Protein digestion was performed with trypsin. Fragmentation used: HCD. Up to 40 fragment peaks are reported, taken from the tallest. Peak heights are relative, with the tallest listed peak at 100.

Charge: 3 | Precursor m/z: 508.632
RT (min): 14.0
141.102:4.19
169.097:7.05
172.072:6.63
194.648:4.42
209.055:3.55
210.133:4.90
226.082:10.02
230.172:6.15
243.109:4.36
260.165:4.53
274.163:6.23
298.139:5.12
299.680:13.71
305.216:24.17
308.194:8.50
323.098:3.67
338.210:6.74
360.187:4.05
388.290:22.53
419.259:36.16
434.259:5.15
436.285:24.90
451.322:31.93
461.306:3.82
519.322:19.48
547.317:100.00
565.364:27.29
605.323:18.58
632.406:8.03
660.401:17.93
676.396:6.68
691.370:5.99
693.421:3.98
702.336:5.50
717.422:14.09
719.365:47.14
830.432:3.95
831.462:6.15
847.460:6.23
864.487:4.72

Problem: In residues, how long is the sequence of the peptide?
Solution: 8 residues in total.

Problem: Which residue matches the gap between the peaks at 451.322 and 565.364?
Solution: Here the gap is 114.042, a match for asparagine (N) with its residue mass of 114.043.

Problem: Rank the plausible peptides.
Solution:
1. (+304.21)-NQIGNQNK(+304.21) [confident]

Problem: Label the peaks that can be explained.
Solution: b_2 547.32 | b_1 419.26 | y_1 451.32 | y_2 565.36 | intact tag 305.22 | a_2 519.32 | b_3 660.40 | b_4 717.42 | a_3 632.41 | y_3-17 676.40 | int. GN 172.07 | y_5-17 847.46 | b_5 831.46 | y_5 864.49 | int. NQ 243.11 | y_3 693.42

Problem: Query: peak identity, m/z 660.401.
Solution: The identity of the m/z 660.401 peak is b_3: the first 3 residues (NQI), charge 1+.

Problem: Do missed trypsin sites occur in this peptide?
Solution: Zero missed sites.

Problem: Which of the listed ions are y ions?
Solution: y1, y2, y3 and y5.

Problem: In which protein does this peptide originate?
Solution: Early endosome antigen 1 (EEA1, Q15075), residues 1068 to 1075.